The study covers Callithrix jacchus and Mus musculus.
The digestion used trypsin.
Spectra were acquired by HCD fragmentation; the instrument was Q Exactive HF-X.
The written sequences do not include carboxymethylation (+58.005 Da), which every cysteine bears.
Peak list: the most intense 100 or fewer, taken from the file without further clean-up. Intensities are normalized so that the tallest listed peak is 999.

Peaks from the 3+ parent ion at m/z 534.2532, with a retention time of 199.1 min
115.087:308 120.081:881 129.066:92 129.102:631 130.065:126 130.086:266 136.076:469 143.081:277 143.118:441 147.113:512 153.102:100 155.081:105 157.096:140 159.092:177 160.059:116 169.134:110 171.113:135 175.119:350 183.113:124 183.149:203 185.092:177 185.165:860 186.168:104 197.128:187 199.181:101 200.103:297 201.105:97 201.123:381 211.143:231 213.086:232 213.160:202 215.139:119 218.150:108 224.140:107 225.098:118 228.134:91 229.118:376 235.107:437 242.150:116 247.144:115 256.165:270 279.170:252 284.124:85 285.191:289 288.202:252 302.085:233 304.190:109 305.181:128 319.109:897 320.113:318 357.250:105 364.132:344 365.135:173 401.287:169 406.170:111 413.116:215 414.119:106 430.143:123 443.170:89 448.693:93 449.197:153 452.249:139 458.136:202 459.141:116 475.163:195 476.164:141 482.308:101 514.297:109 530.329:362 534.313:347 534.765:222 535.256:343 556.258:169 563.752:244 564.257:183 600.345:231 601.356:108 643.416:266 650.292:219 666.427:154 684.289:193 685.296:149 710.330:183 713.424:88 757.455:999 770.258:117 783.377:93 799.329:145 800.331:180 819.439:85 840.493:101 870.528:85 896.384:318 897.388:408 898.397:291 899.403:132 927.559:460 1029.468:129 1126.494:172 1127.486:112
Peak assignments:
| m/z | ion |
|---|---|
| 120.081 | imm(F) |
| 185.165 | a2 |
| 129.102 | y1-18 |
| 147.113 | y1 |
| 130.086 | y1-17 |
| 563.752 | y10^2+ |
| 213.160 | b2 |
| 564.257 | y10^2+ iso1 |
| 1126.494 | y10 |
| 357.250 | y3 |
| 186.168 | a2 iso1 |
| 783.377 | y7 |
Peptide: LVDFPMDGHACPLK, probability 99%
Elemental formula: C71H109N17O21S2
Calculated monoisotopic mass: 1599.7425 Da
Precursor mass error: -3.0 ppm
Share of listed intensity explained: 19%
Cleavages seen: 5 of 13